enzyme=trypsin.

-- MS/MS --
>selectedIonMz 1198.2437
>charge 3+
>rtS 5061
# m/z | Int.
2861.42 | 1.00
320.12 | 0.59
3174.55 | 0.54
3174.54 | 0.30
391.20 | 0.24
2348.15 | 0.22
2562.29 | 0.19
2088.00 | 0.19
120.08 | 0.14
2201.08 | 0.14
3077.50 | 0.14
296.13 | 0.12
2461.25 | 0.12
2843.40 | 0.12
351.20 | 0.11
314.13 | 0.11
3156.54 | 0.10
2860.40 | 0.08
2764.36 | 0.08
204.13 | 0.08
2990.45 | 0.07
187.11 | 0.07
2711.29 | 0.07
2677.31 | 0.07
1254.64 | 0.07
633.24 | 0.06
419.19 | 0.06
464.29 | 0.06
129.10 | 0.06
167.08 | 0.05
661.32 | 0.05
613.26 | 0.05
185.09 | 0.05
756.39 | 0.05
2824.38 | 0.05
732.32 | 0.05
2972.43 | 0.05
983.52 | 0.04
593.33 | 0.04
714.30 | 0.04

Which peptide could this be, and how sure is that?
FGDVPSEPSDTLFLGNLSFEADRDNLYEIFGK [99%]

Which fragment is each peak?
- y3, 351.20
- y4, 464.29
- y5, 593.33
- y6, 756.39
- y8, 983.52
- y10, 1254.64
- y18, 2088.00
- y19, 2201.08
- y20, 2348.15
- y21, 2461.25
- y22, 2562.29
- y23, 2677.31
- y24, 2764.36
- y25, 2861.42
- y26, 2990.45
- y27, 3077.50
- y28, 3174.54
- b3, 320.12
- b4, 419.19
- b7, 732.32
- y1-H2O, 129.10
- y2-NH3, 187.11
- y25-H2O, 2843.40
- y26-H2O, 2972.43
- y28-H2O, 3156.54
- b7-H2O, 714.30
- a4, 391.20
- internal PS-H2O, 167.08
- internal PS, 185.09
- internal PSE-H2O, 296.13
- internal PSE, 314.13
- internal PSDTLF, 661.32
- immonium F, 120.08